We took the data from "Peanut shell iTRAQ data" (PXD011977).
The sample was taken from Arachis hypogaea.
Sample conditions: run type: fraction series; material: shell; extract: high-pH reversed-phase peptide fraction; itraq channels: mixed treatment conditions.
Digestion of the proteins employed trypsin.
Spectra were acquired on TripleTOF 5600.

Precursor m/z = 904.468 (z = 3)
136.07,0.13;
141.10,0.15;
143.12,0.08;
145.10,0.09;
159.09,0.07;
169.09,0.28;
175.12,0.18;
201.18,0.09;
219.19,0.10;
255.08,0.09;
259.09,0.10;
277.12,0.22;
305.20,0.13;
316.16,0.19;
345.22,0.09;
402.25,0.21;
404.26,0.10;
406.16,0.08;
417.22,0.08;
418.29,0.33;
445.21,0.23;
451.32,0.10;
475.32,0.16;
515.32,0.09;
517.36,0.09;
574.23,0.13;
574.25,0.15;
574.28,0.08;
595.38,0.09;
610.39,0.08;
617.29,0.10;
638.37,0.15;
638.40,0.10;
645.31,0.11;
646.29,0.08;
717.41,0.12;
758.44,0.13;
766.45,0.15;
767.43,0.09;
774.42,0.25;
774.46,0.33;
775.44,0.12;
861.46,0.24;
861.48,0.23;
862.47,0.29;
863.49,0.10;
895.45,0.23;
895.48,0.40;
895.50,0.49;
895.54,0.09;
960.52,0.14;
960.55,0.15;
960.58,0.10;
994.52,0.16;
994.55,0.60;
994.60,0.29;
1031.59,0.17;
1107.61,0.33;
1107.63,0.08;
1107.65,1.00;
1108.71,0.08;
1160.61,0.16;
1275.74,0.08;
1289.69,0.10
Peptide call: (itraq8)-IGYQEVIPAFEEAVSGMALGGIR [0.99]
Mods: an iTRAQ 8-plex tag on the N-terminus | Chemical formula: C115[13C]7H195N30[15N]O36S | Intensity explained: 33% | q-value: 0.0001 | Organism: Arachis hypogaea | Observed mass: 2710.382 Da | Stretches of unproven order: P8-A9, F10-E11, E12-A13, M17-L19, G21-R23
Marked peaks: int(PAF) 316.16, y3 345.22, y4 402.25, int(FEE) 406.16, b1 418.29, int(PAFE) 445.21, b2 475.32, a3 610.39, b3 638.37, y7 717.41, b4 766.45, y8 774.42, y9 861.46, b5 895.48, y10 960.52, b6 994.55, b7 1107.63, y12 1160.61, b9 1275.74